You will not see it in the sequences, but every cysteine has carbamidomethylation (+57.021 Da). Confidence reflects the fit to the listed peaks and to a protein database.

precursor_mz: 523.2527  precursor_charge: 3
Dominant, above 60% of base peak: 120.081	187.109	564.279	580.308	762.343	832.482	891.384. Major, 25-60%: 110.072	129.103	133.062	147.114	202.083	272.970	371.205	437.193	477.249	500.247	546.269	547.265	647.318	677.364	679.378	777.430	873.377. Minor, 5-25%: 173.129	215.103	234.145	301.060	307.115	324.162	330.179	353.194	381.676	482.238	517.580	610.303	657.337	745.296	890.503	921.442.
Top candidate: KSNFSLEDFQ(+0.98)HSK
Confidence in the match: 99%
Next best: none in contention
PTMs: deamidation on Q10
Elemental formula: C69H102N18O24
Calculated mass: 1566.7314 Da
Precursor mass error: +3.1 ppm
Matched intensity: 62%
Cleavages seen: 10 of 12
Organism: Homo sapiens
Explained peaks:
- 147.11: y1 +K
- 234.15: y2 +S
- 371.21: y3 +H
- 500.25: y4 +Q(+0.98)
- 647.32: y5 +F
- 324.16: y5(2+)
- 762.34: y6 +D
- 381.68: y6(2+)
- 891.38: y7 +E
- 330.18: b3 +KSN
- 477.25: b4 +F
- 564.28: b5 +S
- 677.36: b6 +L
- 921.44: b8 +ED
- 129.10: y1-H2O
- 353.19: y3-H2O
- 482.24: y4-H2O
- 873.38: y7-H2O
- 437.19: y7-H2O(2+)
- 546.27: b5-H2O
- 517.58: p-NH3(3+)
- 202.08: int SN
- 110.07: immonium H
- 120.08: immonium F

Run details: Origin (species): Homo sapiens. Proteolysis: trypsin. Which fragmentation method? HCD.